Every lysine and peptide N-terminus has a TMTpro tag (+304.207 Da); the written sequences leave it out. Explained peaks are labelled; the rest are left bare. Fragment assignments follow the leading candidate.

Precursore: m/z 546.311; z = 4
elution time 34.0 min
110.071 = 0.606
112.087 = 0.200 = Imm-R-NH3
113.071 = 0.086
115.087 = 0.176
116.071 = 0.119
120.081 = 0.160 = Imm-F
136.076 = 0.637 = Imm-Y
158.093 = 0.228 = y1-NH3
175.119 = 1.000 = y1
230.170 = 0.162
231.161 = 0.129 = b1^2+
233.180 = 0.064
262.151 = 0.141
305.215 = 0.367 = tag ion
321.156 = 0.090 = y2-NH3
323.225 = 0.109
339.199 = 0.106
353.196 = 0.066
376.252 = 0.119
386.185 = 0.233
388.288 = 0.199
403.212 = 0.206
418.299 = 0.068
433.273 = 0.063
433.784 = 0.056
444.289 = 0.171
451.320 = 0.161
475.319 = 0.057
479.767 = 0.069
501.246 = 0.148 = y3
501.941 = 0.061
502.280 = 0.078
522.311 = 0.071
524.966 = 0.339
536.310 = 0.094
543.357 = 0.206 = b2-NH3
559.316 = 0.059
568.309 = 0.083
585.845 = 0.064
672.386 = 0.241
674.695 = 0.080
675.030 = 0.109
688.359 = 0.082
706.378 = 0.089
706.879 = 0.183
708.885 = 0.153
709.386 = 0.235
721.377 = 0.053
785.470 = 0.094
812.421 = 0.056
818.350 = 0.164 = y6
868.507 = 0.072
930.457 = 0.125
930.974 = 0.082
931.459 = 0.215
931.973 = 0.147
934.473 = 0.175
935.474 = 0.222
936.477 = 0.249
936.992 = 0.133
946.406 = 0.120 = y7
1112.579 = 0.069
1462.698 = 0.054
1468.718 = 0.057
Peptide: RVPFKQGMEYYR
ID confidence: strong, 90%
Mods: only the fixed ones
Elemental formula: C88[13C]14H158N22[15N]4O24S
Matched intensity: 33%
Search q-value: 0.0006
Protein match: Acylamino-acid-releasing enzyme (APEH, P13798)
Residues: 677-688
Species: Homo sapiens
Neutral mass: 2181.215 Da

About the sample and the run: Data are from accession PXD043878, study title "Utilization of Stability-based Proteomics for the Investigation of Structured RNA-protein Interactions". The sample originates from Homo sapiens. The sample: strain: LNCaP; material: nuclear lysate. For digestion, trypsin was used. Fragmentation by HCD; spectra measured on Orbitrap Exploris 480.